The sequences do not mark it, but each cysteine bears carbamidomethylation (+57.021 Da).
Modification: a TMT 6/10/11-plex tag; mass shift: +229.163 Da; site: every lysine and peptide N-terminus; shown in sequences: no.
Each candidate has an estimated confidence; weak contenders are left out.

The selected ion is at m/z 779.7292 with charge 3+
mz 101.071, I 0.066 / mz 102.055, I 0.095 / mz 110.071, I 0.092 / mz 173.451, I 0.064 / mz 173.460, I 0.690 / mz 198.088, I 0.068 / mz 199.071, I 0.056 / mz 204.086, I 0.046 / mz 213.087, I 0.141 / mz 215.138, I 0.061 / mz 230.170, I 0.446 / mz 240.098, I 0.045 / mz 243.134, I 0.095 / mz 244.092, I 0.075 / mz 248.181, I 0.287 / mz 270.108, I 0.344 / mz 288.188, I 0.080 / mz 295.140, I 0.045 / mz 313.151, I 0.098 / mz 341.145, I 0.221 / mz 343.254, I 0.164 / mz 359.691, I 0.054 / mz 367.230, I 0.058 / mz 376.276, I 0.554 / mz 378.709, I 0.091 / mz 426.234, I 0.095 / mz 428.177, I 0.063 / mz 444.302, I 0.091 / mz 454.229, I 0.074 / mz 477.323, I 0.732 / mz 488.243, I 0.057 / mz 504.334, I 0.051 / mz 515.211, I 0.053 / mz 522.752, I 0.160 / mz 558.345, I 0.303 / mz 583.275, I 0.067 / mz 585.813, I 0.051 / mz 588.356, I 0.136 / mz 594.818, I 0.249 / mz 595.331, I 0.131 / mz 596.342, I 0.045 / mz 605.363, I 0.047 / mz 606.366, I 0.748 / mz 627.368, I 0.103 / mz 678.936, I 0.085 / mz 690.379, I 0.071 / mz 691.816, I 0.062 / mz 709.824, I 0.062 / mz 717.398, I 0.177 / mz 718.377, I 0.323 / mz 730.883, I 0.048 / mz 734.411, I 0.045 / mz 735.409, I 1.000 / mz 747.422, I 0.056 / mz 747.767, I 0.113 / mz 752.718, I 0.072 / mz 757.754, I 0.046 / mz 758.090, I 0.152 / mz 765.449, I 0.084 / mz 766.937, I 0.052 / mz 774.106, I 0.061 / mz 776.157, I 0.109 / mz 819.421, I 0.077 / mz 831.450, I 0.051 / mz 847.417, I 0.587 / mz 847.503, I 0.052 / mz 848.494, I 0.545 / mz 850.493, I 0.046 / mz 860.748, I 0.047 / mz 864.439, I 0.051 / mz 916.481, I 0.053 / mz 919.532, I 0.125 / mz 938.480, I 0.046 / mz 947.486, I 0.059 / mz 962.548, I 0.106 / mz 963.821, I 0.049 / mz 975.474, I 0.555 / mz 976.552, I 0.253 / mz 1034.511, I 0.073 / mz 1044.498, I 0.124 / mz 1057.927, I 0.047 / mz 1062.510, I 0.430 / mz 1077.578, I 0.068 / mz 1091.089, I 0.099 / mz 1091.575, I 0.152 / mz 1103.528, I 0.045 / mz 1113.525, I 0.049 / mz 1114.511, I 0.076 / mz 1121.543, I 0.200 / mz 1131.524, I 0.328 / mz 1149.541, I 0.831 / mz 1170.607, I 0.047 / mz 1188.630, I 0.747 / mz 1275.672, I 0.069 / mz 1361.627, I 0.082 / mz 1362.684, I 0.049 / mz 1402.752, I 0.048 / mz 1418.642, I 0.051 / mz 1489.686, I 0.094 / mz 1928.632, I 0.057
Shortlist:
#1 ITNCEQSSPDGALEETK [99%]
Modifications: only the fixed ones | Theoretical neutral mass: 2336.1572 Da | Matched intensity: 72% | Backbone bonds with an ion: 16 of 16 | Neutral mass: 2336.166 Da | Order not fixed by the main ion series: none
Explained peaks:
imm Q: 101.071
imm E: 102.055
internal-PD: 213.087
internal-LE-CO: 215.138
whole tag: 230.170
internal-LE: 243.134
internal-DGA: 244.092
internal-PDG: 270.108
internal-PDGA: 341.145
b1: 343.254
y4-NH3++: 359.691
y1: 376.276
b2: 444.302
internal-PDGAL: 454.229
y2: 477.323
b3: 558.345
internal-PDGALE: 583.275
y9-H2O++: 585.813
y3-H2O: 588.356
y9++: 594.818
y3: 606.366
a4: 690.379
y4-H2O: 717.398
b4: 718.377
y4: 735.409
a5: 819.421
b5: 847.417
y5: 848.494
y6: 919.532
a6: 947.486
b6: 975.474
y7: 976.552
a7: 1034.511
b7-H2O: 1044.498
b7: 1062.510
y8: 1091.575
a8: 1121.543
b8-H2O: 1131.524
b8: 1149.541
y9: 1188.630
y10: 1275.672
b10: 1361.627
y11: 1362.684
b11: 1418.642
b12: 1489.686

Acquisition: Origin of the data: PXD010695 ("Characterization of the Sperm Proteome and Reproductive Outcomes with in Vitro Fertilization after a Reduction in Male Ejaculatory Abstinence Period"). The biological source of the sample is Homo sapiens. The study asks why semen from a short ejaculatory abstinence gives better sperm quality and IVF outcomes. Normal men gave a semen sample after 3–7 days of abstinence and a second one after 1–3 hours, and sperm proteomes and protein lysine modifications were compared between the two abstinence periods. Sample conditions: material: sperm from semen; clinical group: normal. Proteins were digested with trypsin. Instrument: Orbitrap Fusion (fragmentation by HCD).